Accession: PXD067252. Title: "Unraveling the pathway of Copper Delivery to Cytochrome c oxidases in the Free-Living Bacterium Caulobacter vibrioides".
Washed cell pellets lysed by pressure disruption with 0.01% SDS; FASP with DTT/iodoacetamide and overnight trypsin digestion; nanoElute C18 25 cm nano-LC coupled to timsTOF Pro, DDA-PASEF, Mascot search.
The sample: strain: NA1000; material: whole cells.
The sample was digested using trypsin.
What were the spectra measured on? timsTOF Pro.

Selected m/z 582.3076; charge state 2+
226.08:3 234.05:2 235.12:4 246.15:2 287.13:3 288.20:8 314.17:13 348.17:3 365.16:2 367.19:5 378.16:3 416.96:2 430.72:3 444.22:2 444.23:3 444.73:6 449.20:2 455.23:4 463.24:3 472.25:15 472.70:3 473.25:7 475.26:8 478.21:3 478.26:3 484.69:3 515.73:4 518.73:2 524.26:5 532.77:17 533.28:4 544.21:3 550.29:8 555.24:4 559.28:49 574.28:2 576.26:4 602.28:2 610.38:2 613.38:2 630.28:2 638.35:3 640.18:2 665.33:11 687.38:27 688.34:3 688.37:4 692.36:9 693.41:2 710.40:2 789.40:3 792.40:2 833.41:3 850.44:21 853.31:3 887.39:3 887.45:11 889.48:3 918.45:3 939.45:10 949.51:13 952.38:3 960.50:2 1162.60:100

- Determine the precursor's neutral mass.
  1162.601 Da = 2 × (m/z − 1.00728).

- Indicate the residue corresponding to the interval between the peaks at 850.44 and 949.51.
  Observed 99.07, residue mass 99.07, matched to valine (V).

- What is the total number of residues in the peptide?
  10 residues.

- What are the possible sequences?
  {"VDVYKSPEAR": "99%"}

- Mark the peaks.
  559.28 y5, 687.38 y6, 850.44 y7, 532.77 y9 2+, 472.25 y4, 314.17 b3, 949.51 y8, 692.36 b6, 475.26 y8 2+, 524.26 y9-NH3 2+, 833.41 y7-NH3, 378.16 internal DVY, 918.45 b8, 246.15 y2

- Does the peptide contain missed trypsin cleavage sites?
  1, located after K5.

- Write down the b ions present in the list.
  b3, b6 and b8.

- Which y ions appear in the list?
  y2, y4, y5, y6, y7, y8 and y9.